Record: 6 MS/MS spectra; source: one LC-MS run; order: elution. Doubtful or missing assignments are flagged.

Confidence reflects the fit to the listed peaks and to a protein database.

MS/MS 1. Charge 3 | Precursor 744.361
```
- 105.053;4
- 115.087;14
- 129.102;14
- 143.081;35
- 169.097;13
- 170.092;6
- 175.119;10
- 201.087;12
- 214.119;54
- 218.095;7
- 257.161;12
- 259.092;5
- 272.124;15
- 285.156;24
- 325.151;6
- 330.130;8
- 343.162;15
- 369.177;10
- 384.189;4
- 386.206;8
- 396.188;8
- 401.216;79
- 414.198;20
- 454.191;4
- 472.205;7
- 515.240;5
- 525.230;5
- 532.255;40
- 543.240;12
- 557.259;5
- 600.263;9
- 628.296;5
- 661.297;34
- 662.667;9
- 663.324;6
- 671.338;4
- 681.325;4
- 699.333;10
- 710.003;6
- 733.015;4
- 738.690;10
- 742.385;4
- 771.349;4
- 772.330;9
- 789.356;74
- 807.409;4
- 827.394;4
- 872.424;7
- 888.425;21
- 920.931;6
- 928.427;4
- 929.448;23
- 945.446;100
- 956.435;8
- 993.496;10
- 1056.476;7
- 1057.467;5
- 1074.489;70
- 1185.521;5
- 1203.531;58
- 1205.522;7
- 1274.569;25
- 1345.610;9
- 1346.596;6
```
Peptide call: NMKNMENLTNDRLHTNGTK
Confidence: 60%
Other possibilities: nothing close
Peak identities: y(1)-H2O = 129.102, a(2) = 218.095, y(4)-H2O = 401.216, y(17)+++ = 662.667, precursor-NH3+++ = 738.690, y(13)++ = 742.385, y(15)++ = 872.424, y(16)-NH3++ = 920.931, y(16)++ = 929.448, y(17)++ = 993.496
Likely interfering peptide: AAAAEEGVQEMPER, charge 2, m/z 744.34; its peaks: b(2) = 143.081, y(1) = 175.119, b(3) = 214.119, b(4) = 285.156, b(5) = 414.198, y(4) = 532.255, b(6) = 543.240, b(7) = 600.263, y(5) = 661.297, b(8) = 699.333, y(6) = 789.356, b(9) = 827.394, y(7) = 888.425, y(8) = 945.446, b(10) = 956.435, y(9) = 1074.489, y(10) = 1203.531, y(11) = 1274.569, y(12) = 1345.610

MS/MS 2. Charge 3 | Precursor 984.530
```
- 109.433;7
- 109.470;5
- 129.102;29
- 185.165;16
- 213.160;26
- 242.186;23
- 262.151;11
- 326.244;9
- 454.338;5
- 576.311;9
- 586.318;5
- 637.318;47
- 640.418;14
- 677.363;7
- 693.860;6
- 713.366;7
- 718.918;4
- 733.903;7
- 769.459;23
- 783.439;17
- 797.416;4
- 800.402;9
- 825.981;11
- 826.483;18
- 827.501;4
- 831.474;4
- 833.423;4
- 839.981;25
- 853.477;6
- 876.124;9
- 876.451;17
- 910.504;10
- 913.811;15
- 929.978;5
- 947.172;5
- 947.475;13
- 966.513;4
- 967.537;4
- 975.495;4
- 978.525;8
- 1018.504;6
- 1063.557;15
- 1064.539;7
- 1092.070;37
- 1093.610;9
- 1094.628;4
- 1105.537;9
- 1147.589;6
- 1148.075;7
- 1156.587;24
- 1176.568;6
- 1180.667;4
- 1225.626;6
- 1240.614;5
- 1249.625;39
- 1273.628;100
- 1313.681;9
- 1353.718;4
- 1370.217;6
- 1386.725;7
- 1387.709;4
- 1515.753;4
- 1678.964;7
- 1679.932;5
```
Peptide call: LVLKWEGPGLSKQEIPASAFSHGKESR
Confidence: 99%
Other possibilities: nothing close
Modified residues: none | Molecular formula: C133H211N37O39 | Calculated monoisotopic mass: 2950.5665 Da | Protein: Sulfatase (Amuc_0451, B2UNH7) | Stretches of unproven order: L1-V2, P8-L10, K12-Q13, G23-E25, S26-R27
Peak identities: a(2) = 185.165, b(2) = 213.160, int(LK) = 242.186, y(2) = 262.151, b(3) = 326.244, b(4) = 454.338, y(5) = 576.311, y(12)++ = 637.318, b(5) = 640.418, y(13)++ = 693.860, y(6) = 713.366, b(13)++ = 718.918, b(6) = 769.459, b(14)++ = 783.439, y(7) = 800.402, b(7) = 826.483, b(15)-NH3++ = 831.474, b(15)++ = 839.981, y(25)+++ = 913.811, y(17)++ = 929.978, y(8) = 947.475, b(18)++ = 967.537, precursor-H2O+++ = 978.525, y(9) = 1018.504, y(20)++ = 1063.557, y(21)++ = 1092.070, y(10) = 1105.537, y(22)-H2O++ = 1147.589, y(22)-NH3++ = 1148.075, y(22)++ = 1156.587, y(11) = 1176.568, b(11) = 1180.667, y(23)-H2O++ = 1240.614, y(23)++ = 1249.625, y(12) = 1273.628, y(24)++ = 1313.681, y(25)++ = 1370.217, y(13) = 1386.725, y(14) = 1515.753, b(15) = 1678.964

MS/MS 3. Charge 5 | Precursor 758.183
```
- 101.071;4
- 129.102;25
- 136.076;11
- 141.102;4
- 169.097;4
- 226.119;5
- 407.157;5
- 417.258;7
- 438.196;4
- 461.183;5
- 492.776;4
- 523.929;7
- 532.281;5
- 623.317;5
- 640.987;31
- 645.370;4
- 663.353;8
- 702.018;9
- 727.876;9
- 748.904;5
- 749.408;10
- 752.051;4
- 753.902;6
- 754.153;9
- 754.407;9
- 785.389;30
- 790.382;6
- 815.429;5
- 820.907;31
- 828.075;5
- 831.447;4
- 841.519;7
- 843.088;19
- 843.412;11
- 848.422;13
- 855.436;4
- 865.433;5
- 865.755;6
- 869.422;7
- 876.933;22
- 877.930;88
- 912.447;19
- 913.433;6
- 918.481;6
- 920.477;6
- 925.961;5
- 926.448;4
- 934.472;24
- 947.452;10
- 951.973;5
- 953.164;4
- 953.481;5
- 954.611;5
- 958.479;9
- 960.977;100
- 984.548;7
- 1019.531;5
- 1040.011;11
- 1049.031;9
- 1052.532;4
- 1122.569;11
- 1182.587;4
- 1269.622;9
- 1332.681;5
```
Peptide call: CKNDKRPEILGAEDANLPAGPNTISYTSWLDNRK
Confidence: 90%
Other possibilities: nothing close
Modified residues: none | Molecular formula: C163H260N48O54S | Calculated monoisotopic mass: 3785.8795 Da | Protein: Prepilin-type cleavage/methylation domain-containing protein (CXU09_05450, A0A2N8J234) | Stretches of unproven order: C1-D4, K5-A12, P18-I24, N32-K34
Peak identities: y(1)-H2O = 129.102, imm(Y) = 136.076, int(PAG) = 226.119, y(3) = 417.258, b(4) = 461.183, b(14)+++ = 523.929, y(4) = 532.281, b(17)+++ = 623.317, y(5) = 645.370, b(12)++ = 663.353, b(13)++ = 727.876, b(14)++ = 785.389, b(15)++ = 820.907, y(6) = 831.447, b(16)-NH3++ = 869.422, b(16)++ = 877.930, y(7) = 918.481, b(17)-NH3++ = 925.961, b(17)++ = 934.472, y(17)-NH3++ = 951.973, y(8) = 1019.531, y(9) = 1182.587, y(10) = 1269.622

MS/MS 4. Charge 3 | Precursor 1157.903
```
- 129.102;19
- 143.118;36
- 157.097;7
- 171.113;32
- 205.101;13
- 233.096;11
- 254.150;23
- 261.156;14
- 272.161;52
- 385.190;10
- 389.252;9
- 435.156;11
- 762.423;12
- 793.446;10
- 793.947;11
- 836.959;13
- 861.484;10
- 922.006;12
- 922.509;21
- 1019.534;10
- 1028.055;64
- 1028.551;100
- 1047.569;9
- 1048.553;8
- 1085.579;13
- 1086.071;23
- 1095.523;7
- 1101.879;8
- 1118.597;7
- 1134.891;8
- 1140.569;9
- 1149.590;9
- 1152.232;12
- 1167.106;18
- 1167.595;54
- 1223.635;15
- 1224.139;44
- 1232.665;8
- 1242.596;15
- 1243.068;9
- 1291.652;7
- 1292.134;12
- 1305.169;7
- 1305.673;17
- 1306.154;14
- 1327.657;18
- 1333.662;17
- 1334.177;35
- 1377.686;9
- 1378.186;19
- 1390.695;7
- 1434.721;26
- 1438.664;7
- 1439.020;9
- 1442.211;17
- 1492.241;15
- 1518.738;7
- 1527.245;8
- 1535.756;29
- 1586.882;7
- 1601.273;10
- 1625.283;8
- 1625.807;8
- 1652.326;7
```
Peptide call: AVTMSDSNGYIYDPDGISPEKLAWVMELKNK
Confidence: 99%
Other possibilities: nothing close
Modified residues: none | Molecular formula: C154H239N37O50S2 | Calculated monoisotopic mass: 3470.6738 Da | Protein: Glutamate dehydrogenase (Amuc_2051, B2UP90) | Stretches of unproven order: A1-V2, M4-S7, P14-D15, G16-I17, P19-L22, M26-L28, N30-K31
Peak identities: y(1)-H2O = 129.102, a(2) = 143.118, b(2) = 171.113, b(3)-H2O = 254.150, y(2) = 261.156, b(3) = 272.161, b(4)-H2O = 385.190, y(3) = 389.252, int(TMSD) = 435.156, y(6) = 762.423, y(13)++ = 793.446, y(13)++ isotope = 793.947, y(14)++ = 836.959, y(7) = 861.484, y(16)++ = 922.006, y(16)++ isotope = 922.509, y(18)-NH3++ = 1019.534, y(18)++ = 1028.055, y(18)++ isotope = 1028.551, y(8) = 1047.569, y(19)++ = 1085.579, y(9) = 1118.597, precursor-NH3+++ = 1152.232, y(20)++ = 1167.106, y(21)++ = 1223.635, y(21)++ isotope = 1224.139, y(22)++ = 1305.169, y(22)++ isotope = 1305.673, y(23)++ = 1333.662, y(24)++ = 1390.695

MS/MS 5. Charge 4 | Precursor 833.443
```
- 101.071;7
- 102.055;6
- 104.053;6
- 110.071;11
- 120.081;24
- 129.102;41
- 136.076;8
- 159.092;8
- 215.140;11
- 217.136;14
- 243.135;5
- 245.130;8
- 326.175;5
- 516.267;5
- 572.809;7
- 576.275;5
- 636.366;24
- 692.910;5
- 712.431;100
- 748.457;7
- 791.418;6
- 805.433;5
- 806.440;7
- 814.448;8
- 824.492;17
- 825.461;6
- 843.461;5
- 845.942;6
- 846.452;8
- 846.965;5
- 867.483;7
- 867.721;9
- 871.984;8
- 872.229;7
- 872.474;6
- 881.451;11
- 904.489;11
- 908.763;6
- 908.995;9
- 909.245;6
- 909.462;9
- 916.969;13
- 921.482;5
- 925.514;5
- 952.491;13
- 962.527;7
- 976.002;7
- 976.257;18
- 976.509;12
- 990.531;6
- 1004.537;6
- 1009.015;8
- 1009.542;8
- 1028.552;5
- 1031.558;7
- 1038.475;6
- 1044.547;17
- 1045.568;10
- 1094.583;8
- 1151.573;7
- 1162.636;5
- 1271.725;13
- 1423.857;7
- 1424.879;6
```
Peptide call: EALKEQFGQLVALAAAQVTGKMLTEEDQRR
Confidence: 90%
Other possibilities: nothing close
Modified residues: none | Molecular formula: C143H240N42O47S | Calculated monoisotopic mass: 3329.7402 Da | Protein: ATP synthase subunit b (atpF, B2UNX8) | Stretches of unproven order: E1-F7, G8-Q9, Q17-R30
Peak identities: imm(Q) = 101.071, a(1) = 102.055, imm(M) = 104.053, imm(F) = 120.081, b(9)++ = 516.267, b(10)++ = 572.809, y(14)++ = 845.942, b(7) = 846.452, y(15)++ = 881.451, y(16)++ = 916.969, b(18)-H2O++ = 925.514, y(17)++ = 952.491, b(19)-NH3++ = 976.509, b(20)-H2O++ = 1004.537, y(18)++ = 1009.015, y(19)++ = 1044.547

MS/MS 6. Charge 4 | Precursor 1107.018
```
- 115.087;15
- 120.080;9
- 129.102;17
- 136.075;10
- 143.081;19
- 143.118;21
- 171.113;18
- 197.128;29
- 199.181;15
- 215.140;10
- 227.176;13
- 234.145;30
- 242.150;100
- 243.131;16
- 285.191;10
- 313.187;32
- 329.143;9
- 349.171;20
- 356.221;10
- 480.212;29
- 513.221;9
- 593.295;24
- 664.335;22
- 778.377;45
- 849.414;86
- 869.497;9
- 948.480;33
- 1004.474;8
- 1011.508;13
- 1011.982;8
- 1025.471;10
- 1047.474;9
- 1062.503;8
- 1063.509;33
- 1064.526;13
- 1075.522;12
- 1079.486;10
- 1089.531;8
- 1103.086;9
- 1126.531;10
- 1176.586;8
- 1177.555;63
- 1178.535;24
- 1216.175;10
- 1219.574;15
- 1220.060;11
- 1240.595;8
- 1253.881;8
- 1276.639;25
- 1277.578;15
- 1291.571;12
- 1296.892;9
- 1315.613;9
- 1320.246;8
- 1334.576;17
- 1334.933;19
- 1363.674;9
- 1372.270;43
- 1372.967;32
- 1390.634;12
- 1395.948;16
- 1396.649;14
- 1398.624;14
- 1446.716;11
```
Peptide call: QHNDSNLLCLASAYVDNESVEDVLDAWLHADFEGGRHER
Confidence: 60%
Other possibilities: nothing close
Peak identities: imm(F) = 120.080, imm(Y) = 136.075, b(9)++ = 513.221, y(17)++ = 1004.474, y(19)++ = 1126.531, y(21)++ = 1219.574, b(24)++ = 1315.613, y(24)++ = 1398.624

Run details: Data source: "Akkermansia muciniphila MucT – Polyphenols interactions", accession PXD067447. The sample analysed here came from Akkermansia muciniphila ATCC BAA-835. Cell pellets lysed by sonication in Tris buffer, proteins reduced, alkylated and trypsin digested; peptides analysed by nanoLC-MS/MS on an nLC1000 with an Orbitrap Exploris 480. Recorded for this sample: strain: MucT (ATCC BAA-835); material: cells; medium: basal medium; treatment: vehicle control; time: 12 h. Proteins were proteolysed with trypsin. Instrument: Orbitrap Exploris 480; fragmentation: HCD.